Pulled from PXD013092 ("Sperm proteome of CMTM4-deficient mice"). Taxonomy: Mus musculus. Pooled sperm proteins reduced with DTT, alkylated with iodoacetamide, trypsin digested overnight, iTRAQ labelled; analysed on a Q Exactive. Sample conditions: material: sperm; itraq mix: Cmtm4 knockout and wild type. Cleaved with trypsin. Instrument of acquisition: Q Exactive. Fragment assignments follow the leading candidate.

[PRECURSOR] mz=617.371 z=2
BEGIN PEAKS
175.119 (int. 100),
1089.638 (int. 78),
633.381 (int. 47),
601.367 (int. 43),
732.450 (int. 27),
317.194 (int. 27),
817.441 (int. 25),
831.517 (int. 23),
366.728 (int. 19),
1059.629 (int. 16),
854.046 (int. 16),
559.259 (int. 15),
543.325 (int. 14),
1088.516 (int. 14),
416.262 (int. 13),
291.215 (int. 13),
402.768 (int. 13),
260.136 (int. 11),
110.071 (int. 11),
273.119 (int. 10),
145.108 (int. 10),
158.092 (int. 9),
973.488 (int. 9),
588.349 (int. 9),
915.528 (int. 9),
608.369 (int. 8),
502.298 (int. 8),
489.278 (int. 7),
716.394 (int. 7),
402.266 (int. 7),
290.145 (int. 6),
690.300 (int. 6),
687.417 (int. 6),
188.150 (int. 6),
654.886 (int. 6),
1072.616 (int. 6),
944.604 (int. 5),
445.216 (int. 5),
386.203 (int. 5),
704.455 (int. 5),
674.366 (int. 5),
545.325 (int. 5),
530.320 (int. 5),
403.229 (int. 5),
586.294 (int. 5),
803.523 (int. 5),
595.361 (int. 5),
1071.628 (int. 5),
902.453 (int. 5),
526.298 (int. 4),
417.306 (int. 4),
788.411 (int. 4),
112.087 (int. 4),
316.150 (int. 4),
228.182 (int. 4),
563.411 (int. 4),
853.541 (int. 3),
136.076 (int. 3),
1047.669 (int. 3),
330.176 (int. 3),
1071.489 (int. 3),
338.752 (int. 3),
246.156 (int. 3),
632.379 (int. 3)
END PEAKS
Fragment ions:
- y(1) +R, 175.119
- y(2) +D, 290.145
- y(3) +I, 403.229
- y(4) +V, 502.298
- y(5) +V, 601.367
- y(6) +D, 716.394
- y(7) +T, 817.441
- b(1) +(itraq4)-K(itraq4), 417.306
- b(3) +TD, 633.381
- b(4) +V, 732.450
- b(4)^2, 366.728
- b(5) +V, 831.517
- b(5)^2, 416.262
- b(6) +I, 944.604
- b(7) +D, 1059.629
- b(7)^2, 530.320
- y(1)-NH3, 158.092
- y(2)-NH3, 273.119
- y(3)-NH3, 386.203
- a(4), 704.455
- a(5), 803.523
- parent-H2O^2, 608.369
- int(TDV), 316.150
- R-NH3 immonium, 112.087
- tag ion, 145.108
Likeliest peptide: (itraq4)-K(itraq4)TDVVIDR 99%
Formula: C48[13C]6H96N14[15N]2O16
Protein match: Normal mucosa of esophagus-specific gene 1 protein (Nmes1, Q810Q5)
Taxon: Mus musculus
Precursor neutral mass: 1232.727 Da
Order taken from the database: none